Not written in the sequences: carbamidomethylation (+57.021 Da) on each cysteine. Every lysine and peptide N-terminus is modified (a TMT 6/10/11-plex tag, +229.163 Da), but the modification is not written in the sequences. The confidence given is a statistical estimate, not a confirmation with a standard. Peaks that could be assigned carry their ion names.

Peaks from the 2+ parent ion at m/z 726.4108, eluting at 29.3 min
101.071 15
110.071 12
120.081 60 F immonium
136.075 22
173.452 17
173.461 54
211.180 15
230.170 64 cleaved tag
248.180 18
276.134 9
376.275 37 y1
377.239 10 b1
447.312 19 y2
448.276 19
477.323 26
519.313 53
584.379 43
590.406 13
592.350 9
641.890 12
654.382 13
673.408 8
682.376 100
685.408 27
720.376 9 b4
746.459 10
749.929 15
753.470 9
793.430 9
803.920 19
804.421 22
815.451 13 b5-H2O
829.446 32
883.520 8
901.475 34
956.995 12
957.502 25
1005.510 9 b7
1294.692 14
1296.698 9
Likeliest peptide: FLDDLGN[Deamidated]AK
ID confidence: 55%

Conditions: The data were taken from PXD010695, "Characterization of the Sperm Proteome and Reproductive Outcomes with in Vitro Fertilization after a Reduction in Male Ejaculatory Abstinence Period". Source species: Homo sapiens. Protein cleavage by trypsin. Instrument = Orbitrap Fusion; fragmentation = HCD.